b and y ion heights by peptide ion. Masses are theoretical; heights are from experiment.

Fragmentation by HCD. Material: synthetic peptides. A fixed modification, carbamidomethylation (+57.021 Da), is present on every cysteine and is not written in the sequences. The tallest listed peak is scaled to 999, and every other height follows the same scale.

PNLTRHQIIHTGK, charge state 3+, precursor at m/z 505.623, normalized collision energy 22
> (147.113 68) y1
> (204.134 76) y2
> (212.103 426) b2
> (291.672 29) b5^2
> (305.182 141) y3
> (325.187 148) b3
> (360.201 128) b6^2
> (398.737 110) y7^2
> (424.230 300) b7^2
> (442.241 71) y4
> (467.267 70) y8^2
> (480.772 245) b8^2
> (537.314 95) b9^2
> (545.317 91) y9^2
> (555.325 146) y5
> (582.336 35) b5
> (595.841 526) y10^2
> (605.844 291) b10^2
> (652.383 966) y11^2
> (656.368 120) b11^2
> (668.409 113) y6
> (684.878 192) b12^2
> (709.405 999) y12^2
> (719.395 106) b6
> (796.468 58) y7

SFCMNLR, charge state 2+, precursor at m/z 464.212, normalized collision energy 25
> (175.119 31) y1
> (235.108 147) b2
> (288.203 19) y2
> (347.162 193) y5^2
> (395.138 53) b3
> (402.246 90) y3
> (420.696 88) y6^2
> (526.179 2) b4
> (533.286 285) y4
> (693.317 999) y5
> (840.385 11) y6

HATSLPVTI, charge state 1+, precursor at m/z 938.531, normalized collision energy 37
> (209.103 999) b2
> (233.150 91) y2
> (310.151 191) b3
> (332.218 8) y3
> (397.183 192) b4
> (429.271 57) y4
> (510.267 115) b5
> (607.320 14) b6

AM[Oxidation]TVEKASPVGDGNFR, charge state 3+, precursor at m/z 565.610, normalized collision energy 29
> (175.119 60) y1
> (219.080 237) b2
> (320.127 79) b3
> (322.187 14) y2
> (374.189 10) b7^2
> (417.705 16) b8^2
> (419.196 13) b4
> (431.214 287) y8^2
> (466.231 53) b9^2
> (474.730 18) y9^2
> (493.252 334) y4
> (544.276 88) b11^2
> (548.238 41) b5
> (574.296 92) y11^2
> (608.279 129) y5
> (630.300 15) b13^2
> (638.818 137) y12^2
> (665.300 999) y6
> (676.333 17) b6
> (688.352 125) y13^2
> (738.876 438) y14^2
> (747.371 47) b7
> (764.369 205) y7
> (834.403 168) b8
> (861.421 357) y8
> (948.453 152) y9
> (1019.490 119) y10
> (1147.585 11) y11
> (1276.628 10) y12

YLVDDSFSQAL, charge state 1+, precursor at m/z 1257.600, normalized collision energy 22
> (277.155 40) b2
> (491.250 33) b4
> (565.298 61) y5
> (606.277 60) b5
> (652.330 81) y6
> (693.309 98) b6
> (840.377 265) b7
> (882.384 108) y8
> (927.409 144) b8
> (981.452 106) y9
> (1055.468 500) b9
> (1126.505 999) b10